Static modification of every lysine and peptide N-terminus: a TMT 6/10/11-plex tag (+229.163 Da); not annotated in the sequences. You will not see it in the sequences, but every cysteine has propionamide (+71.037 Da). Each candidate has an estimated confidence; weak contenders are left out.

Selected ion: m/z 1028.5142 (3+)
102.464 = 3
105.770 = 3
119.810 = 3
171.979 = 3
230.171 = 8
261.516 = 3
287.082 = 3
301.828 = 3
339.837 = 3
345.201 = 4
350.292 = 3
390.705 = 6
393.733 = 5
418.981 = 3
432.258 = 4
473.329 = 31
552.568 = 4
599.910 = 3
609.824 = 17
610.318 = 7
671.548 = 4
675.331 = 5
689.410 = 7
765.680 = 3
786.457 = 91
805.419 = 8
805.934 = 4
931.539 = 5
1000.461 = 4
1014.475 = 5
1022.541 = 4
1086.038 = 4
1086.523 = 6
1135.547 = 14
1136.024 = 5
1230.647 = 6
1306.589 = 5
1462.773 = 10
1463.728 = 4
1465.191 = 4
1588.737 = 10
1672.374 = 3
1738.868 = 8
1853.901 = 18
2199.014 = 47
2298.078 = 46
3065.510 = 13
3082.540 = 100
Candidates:
1. DSAQKDDMIFEDCGNVPSEPK 0.99
Mods: only the fixed ones
Formula: C123[13C]12H214N29[15N]3O45S2
Monoisotopic mass: 3082.5196 Da
Precursor mass error: +0.4 ppm
Backbone bonds with an ion: 11 of 20
Source protein: Sodium/potassium-transporting ATPase subunit beta-1 (Atp1b1, P14094)
Position in protein: 114-134
Residues the ladder does not order: S2-D7, M8-I9, G14-N15, S18-E19, P20-K21
Interpreted peaks:
102.464 = 3 = unknown
105.770 = 3 = unknown
119.810 = 3 = unknown
171.979 = 3 = unknown
230.171 = 8 = intact tag
261.516 = 3 = unknown
287.082 = 3 = unknown
301.828 = 3 = unknown
339.837 = 3 = unknown
345.201 = 4 = b1
350.292 = 3 = unknown
390.705 = 6 = unknown
393.733 = 5 = y5(2+)
418.981 = 3 = unknown
432.258 = 4 = unknown
473.329 = 31 = y2
552.568 = 4 = unknown
599.910 = 3 = unknown
609.824 = 17 = b7(2+)
610.318 = 7 = unknown
671.548 = 4 = unknown
675.331 = 5 = unknown
689.410 = 7 = y4
765.680 = 3 = unknown
786.457 = 91 = y5
805.419 = 8 = b10(2+)
805.934 = 4 = unknown
931.539 = 5 = unknown
1000.461 = 4 = unknown
1014.475 = 5 = b13(2+)
1022.541 = 4 = unknown
1086.038 = 4 = unknown
1086.523 = 6 = unknown
1135.547 = 14 = unknown
1136.024 = 5 = unknown
1230.647 = 6 = y9
1306.589 = 5 = unknown
1462.773 = 10 = b9
1463.728 = 4 = unknown
1465.191 = 4 = unknown
1588.737 = 10 = unknown
1672.374 = 3 = unknown
1738.868 = 8 = b11
1853.901 = 18 = b12
2199.014 = 47 = b15
2298.078 = 46 = b16
3065.510 = 13 = unknown
3082.540 = 100 = unknown

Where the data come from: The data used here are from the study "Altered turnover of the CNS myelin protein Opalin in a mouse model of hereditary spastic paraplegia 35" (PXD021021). Species sampled: Mus musculus. The sample: material: brain myelin; mixed conditions: wild type and FA2H knockout at 6, 13 and 17 months. enzyme=trypsin. The experiment used LTQ Orbitrap Velos as its mass spectrometer. Fragment peaks have been charge-reduced to 1+ wherever their charge could be determined.